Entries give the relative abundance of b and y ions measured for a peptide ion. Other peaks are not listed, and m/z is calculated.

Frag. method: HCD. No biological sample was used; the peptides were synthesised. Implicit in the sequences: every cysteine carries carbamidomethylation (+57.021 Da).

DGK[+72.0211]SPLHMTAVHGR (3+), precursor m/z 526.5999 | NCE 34
173.056 -- 21 <b2>
175.119 -- 25 <y1>
185.103 -- 9 <y3++>
187.090 -- 7 <b3++>
232.140 -- 16 <y2>
234.638 -- 3 <y4++>
320.680 -- 2 <y6++>
369.199 -- 34 <y3>
373.172 -- 70 <b3>
386.200 -- 5 <y7++>
454.730 -- 90 <y8++>
460.204 -- 4 <b4>
468.268 -- 21 <y4>
511.272 -- 18 <y9++>
539.305 -- 35 <y5>
559.798 -- 52 <y10++>
603.314 -- 88 <y11++>
640.353 -- 87 <y6>
703.372 -- 9 <y12++>
731.883 -- 4 <y13++>
771.393 -- 100 <y7>
807.400 -- 2 <b7>
908.452 -- 56 <y8>
1021.536 -- 14 <y9>
1118.589 -- 6 <y10>

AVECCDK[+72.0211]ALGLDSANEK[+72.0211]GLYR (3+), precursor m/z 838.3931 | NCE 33
171.113 -- 40 <b2>
175.119 -- 100 <y1>
300.155 -- 16 <b3>
338.182 -- 24 <y2>
508.288 -- 44 <y4>
708.404 -- 53 <y5>
837.446 -- 22 <y6>
903.388 -- 26 <b16++>
951.489 -- 34 <y7>
1022.527 -- 24 <y8>
1109.559 -- 41 <y9>
1224.585 -- 38 <y10>
1394.691 -- 23 <y12>

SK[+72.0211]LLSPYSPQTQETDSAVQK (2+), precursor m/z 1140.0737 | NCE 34
147.113 -- 5 <y1>
275.171 -- 9 <y2>
288.155 -- 100 <b2>
374.240 -- 5 <y3>
401.239 -- 89 <b3>
514.324 -- 11 <b4>
532.309 -- 10 <y5>
601.356 -- 5 <b5>
666.326 -- 5 <y12++>
748.384 -- 16 <y7>
839.900 -- 9 <y15++>
877.426 -- 11 <y8>
1005.485 -- 9 <y9>
1106.532 -- 11 <y10>
1331.644 -- 52 <y12>
1418.676 -- 19 <y13>
1678.792 -- 36 <y15>
1765.824 -- 12 <y16>